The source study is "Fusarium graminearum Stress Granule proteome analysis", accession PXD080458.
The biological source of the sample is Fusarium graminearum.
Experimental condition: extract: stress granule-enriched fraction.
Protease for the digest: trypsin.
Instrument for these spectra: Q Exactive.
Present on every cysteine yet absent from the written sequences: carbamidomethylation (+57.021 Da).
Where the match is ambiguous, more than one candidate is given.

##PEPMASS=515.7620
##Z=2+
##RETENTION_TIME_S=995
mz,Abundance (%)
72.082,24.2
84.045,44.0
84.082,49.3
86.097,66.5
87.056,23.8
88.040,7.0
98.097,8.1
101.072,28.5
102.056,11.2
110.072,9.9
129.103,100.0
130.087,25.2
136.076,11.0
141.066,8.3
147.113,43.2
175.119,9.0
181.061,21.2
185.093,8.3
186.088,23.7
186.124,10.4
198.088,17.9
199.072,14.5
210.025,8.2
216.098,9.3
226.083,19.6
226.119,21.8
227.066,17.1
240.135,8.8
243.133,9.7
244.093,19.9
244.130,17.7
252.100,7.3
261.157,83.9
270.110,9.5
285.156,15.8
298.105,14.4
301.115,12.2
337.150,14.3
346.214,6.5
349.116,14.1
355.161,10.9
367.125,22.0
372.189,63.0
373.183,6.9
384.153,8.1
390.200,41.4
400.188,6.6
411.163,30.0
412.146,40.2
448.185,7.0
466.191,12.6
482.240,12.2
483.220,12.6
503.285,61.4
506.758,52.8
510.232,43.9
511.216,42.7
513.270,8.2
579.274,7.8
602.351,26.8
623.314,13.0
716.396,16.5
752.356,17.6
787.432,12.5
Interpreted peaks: 147.113 y1+ +K, 261.157 y2+ +N, 390.200 y3+ +E, 503.285 y4+ +I, 602.351 y5+ +V, 716.396 y6+ +N, 787.432 y7+ +A, 244.093 b2+ +QD, 129.103 y1-H2O+, 130.087 y1-NH3+, 244.130 y2-NH3+, 372.189 y3-H2O+, 226.083 b2-H2O+, 227.066 b2-NH3+, 298.105 b3-NH3+, 411.163 b4-H2O+, 412.146 b4-NH3+, 510.232 b5-H2O+, 511.216 b5-NH3+, 623.314 b6-H2O+, 752.356 b7-H2O+, 101.072 a1+, 216.098 a2+, 506.758 precursor-H2O++, 186.088 internal AN, 243.133 internal IE, 285.156 internal ANV, 301.115 internal DAN, 72.082 imm V, 84.045 imm E-H2O, 84.082 imm K-NH3, 86.097 imm L/I, 87.056 imm N, 88.040 imm D, 102.056 imm E
Matches: {"QDANVIENK": "99%"}
Mods: none | Matched intensity: 78% | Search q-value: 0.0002 | Species: Gibberella zeae | Order taken from the database: Q1-D2